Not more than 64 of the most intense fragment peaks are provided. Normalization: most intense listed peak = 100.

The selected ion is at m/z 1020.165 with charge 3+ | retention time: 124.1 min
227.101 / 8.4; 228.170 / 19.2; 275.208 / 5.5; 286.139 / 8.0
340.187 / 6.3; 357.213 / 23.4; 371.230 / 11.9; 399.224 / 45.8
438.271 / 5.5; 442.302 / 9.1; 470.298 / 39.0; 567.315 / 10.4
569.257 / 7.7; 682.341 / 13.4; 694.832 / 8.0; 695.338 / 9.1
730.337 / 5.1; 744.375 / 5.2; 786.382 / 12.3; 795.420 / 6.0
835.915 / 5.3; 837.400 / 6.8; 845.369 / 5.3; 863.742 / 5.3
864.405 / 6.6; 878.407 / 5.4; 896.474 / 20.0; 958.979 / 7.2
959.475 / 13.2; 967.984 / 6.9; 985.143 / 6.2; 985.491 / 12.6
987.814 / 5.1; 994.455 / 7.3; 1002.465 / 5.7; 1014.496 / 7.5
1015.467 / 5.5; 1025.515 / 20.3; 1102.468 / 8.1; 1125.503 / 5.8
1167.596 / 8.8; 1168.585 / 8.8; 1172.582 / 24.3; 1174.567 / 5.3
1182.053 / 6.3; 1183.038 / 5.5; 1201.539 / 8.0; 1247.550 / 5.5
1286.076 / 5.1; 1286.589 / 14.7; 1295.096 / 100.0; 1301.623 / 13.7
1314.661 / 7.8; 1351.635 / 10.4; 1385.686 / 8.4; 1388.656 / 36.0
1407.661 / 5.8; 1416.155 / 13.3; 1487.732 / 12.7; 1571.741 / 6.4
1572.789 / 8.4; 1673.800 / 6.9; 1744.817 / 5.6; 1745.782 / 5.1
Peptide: VKEIPELNDEFAGEVSEFETLDEYKK [99%]
Monoisotopic mass: 3057.4706 Da; Share of listed intensity explained: 76%; Cleavages seen: 19 of 25; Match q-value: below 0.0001; Protein: Trigger factor (tig, C0D191); Order not shown by the fragments: V1-K2, P5-E6, N8-E10, G13-E14
Annotated peaks: PE internal at 227.101 | b(2) at 228.170 | y(2) at 275.208 | GEV internal at 286.139 | b(3)-NH3 at 340.187 | b(3) at 357.213 | KEI internal at 371.230 | y(3) at 438.271 | a(4) at 442.302 | b(4) at 470.298 | y(4) at 567.315 | PELND internal at 569.257 | y(5) at 682.341 | y(11)^2 at 694.832 | y(11)^2+i at 695.338 | y(12)^2 at 744.375 | b(14)^2 at 786.382 | y(6) at 795.420 | b(15)^2 at 835.915 | y(14)^2 at 837.400 | y(15)-NH3^2 at 864.405 | y(7) at 896.474 | y(17)-NH3^2 at 1002.465 | prec-NH3^3 at 1014.496 | y(8) at 1025.515 | y(19)^2 at 1125.503 | b(10) at 1167.596 | y(9) at 1172.582 | y(20)^2 at 1182.053 | y(22)-H2O^2 at 1286.076 | y(22)-NH3^2 at 1286.589 | y(22)^2 at 1295.096 | y(10) at 1301.623 | b(11) at 1314.661 | y(23)^2 at 1351.635 | b(12) at 1385.686 | y(11) at 1388.656 | y(24)-NH3^2 at 1407.661 | y(24)^2 at 1416.155 | y(12) at 1487.732 | b(14) at 1571.741 | y(14) at 1673.800 | y(15) at 1744.817

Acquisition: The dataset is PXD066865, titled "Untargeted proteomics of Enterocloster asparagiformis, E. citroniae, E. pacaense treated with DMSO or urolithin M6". Experimental condition: material: cell lysate; treatment: vehicle (DMSO); time: 4 h. Protease used: trypsin. The spectra were recorded on Orbitrap Fusion.